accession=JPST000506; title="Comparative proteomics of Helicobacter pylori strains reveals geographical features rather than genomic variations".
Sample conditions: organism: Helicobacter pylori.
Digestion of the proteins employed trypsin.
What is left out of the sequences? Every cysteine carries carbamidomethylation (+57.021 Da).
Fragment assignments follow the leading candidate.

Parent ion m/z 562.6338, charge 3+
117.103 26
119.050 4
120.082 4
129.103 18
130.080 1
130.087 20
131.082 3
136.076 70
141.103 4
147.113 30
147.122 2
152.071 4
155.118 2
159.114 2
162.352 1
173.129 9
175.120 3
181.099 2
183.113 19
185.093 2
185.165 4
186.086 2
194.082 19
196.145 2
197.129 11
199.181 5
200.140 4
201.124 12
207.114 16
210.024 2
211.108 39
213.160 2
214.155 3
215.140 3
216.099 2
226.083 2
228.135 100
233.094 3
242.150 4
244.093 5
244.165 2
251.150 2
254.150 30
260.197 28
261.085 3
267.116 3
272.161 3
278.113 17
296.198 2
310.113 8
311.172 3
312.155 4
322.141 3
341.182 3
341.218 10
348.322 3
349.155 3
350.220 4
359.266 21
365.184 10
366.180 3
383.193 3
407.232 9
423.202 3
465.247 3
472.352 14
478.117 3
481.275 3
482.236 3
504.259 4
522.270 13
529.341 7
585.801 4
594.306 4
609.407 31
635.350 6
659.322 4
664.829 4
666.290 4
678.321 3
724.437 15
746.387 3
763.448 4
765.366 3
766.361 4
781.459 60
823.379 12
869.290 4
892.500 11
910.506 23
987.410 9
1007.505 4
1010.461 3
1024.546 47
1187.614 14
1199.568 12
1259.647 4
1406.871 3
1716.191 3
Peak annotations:
129.103	y(1)-H2O
130.087	y(1)-NH3
136.076	imm(Y)
147.113	y(1)
173.129	LS-CO internal
183.113	LS-H2O internal
185.165	IV-CO internal
200.140	a(2)
201.124	LS internal
211.108	b(2)-NH3
213.160	IV internal
214.155	QL-CO internal
216.099	NE-CO internal
226.083	NE-H2O internal
228.135	b(2)
242.150	QL internal
244.093	NE internal
251.150	HI internal
254.150	LSA-H2O internal
260.197	y(2)
272.161	LSA internal
278.113	YN internal
310.113	GN[Deamidated]H internal
322.141	SAY internal
341.218	b(3)
350.220	HIV internal
359.266	y(3)
366.180	N[Deamidated]HI internal
423.202	GN[Deamidated]HI internal
465.247	N[Deamidated]HIV internal
472.352	y(4)
481.275	b(5)-H2O
504.259	y(9)-NH3++
594.306	y(10)++
609.407	y(5)
664.829	y(12)-NH3++
724.437	y(6)
781.459	y(7)
910.506	y(8)
1024.546	y(9)
1187.614	y(10)
Hits:
1) VQLSAYNEGN[Deamidated]HIVIK 99%
Modified residues: deamidation on N10; Elemental formula: C75H120N20O24; Calculated mass: 1684.8784 Da; Explained intensity: 70%; Cleavages seen: 12 of 14; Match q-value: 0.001; Source protein: Sensor histidine kinase CheAY (cheAY, O25153); Protein positions: 408-422; Protein's organism: Helicobacter pylori; Neutral mass: 1684.880 Da; Order taken from the database: V1-Q2, S4-A5